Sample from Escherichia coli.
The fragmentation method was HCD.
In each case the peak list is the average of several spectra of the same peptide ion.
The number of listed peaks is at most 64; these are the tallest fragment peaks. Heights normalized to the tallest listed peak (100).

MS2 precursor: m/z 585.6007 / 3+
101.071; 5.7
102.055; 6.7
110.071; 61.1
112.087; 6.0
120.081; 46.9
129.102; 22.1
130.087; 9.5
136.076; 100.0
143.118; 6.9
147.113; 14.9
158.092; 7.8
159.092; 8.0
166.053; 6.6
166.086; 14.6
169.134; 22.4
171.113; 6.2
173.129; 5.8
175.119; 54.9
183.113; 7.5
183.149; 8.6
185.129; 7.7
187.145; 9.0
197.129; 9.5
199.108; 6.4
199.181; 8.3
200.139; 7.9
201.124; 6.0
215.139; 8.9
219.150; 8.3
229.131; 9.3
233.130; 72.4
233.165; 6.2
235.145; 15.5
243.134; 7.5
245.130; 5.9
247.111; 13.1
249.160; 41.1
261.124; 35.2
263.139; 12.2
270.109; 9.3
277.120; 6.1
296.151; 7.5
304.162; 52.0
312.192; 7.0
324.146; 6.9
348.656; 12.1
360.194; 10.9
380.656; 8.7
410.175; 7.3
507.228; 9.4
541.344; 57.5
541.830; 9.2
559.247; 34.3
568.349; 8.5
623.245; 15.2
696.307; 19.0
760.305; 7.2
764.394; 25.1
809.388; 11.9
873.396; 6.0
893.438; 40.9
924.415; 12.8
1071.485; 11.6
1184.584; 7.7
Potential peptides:
1. PYVM(+15.99)LFDLHGM(+15.99)DER (very strong, 99%)
Modified residues: oxidation on M4 and oxidation on M11 | Monoisotopic mass: 1753.7804 Da | Explained intensity: 59% | Cleavages seen: 8 of 13 | Protein: NADH-quinone oxidoreductase subunit C/D (nuoC, P33599) | Position in protein: 66-79 | Taxon: Escherichia coli
Ions assigned:
101.071; 5.7 ?
102.055; 6.7 Imm-E
110.071; 61.1 Imm-H
112.087; 6.0 Imm-R-NH3
120.081; 46.9 Imm-F
129.102; 22.1 ?
130.087; 9.5 ?
136.076; 100.0 Imm-Y
143.118; 6.9 ?
147.113; 14.9 ?
158.092; 7.8 y1-NH3
159.092; 8.0 ?
166.053; 6.6 ?
166.086; 14.6 ?
169.134; 22.4 ?
171.113; 6.2 ?
173.129; 5.8 ?
175.119; 54.9 y1
183.113; 7.5 ?
183.149; 8.6 ?
185.129; 7.7 ?
187.145; 9.0 ?
197.129; 9.5 ?
199.108; 6.4 ?
199.181; 8.3 ?
200.139; 7.9 ?
201.124; 6.0 ?
215.139; 8.9 ?
219.150; 8.3 ?
229.131; 9.3 ?
233.130; 72.4 a2
233.165; 6.2 ?
235.145; 15.5 internal YV-CO
243.134; 7.5 ?
245.130; 5.9 ?
247.111; 13.1 internal VM(+15.99)
249.160; 41.1 ?
261.124; 35.2 b2
263.139; 12.2 internal YV
270.109; 9.3 ?
277.120; 6.1 ?
296.151; 7.5 ?
304.162; 52.0 y2
312.192; 7.0 ?
324.146; 6.9 ?
348.656; 12.1 y6-CH4SO^2
360.194; 10.9 b3
380.656; 8.7 y6^2
410.175; 7.3 internal YVM(+15.99)
507.228; 9.4 b4
541.344; 57.5 ?
541.830; 9.2 ?
559.247; 34.3 y5-CH4SO
568.349; 8.5 ?
623.245; 15.2 y5
696.307; 19.0 y6-CH4SO
760.305; 7.2 y6
764.394; 25.1 ?
809.388; 11.9 y7-CH4SO
873.396; 6.0 y7
893.438; 40.9 ?
924.415; 12.8 y8-CH4SO
1071.485; 11.6 y9-CH4SO
1184.584; 7.7 y10-CH4SO